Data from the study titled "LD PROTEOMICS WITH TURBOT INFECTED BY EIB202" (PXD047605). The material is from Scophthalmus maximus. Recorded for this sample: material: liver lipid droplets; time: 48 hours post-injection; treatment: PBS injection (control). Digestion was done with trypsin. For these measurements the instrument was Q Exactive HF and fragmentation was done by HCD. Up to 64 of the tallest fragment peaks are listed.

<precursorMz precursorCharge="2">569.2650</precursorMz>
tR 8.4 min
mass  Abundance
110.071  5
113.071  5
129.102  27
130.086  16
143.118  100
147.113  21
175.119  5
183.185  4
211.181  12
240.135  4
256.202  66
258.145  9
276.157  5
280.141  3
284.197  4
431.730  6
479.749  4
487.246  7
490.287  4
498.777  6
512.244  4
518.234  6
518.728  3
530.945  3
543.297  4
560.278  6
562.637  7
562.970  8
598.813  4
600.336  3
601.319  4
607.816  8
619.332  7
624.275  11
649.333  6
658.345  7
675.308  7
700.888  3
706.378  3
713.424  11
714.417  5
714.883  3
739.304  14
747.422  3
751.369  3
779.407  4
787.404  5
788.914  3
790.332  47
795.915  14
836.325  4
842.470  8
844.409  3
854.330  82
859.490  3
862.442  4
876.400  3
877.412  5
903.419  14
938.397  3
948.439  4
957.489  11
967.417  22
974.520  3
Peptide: [+57.0215]-LIDDTNM[+15.9949]SR (fair, 80%)
Explained peaks:
m/z 143.118: a1+
m/z 175.119: y1+
m/z 256.202: a2+
m/z 284.197: b2+
m/z 560.278: y5-CH4SO+
m/z 624.275: y5+
m/z 675.308: y6-CH4SO+
m/z 739.304: y6+
m/z 790.332: y7-CH4SO+
m/z 836.325: y7-H2O+
m/z 854.330: y7+
m/z 903.419: y8-CH4SO+
m/z 967.417: y8+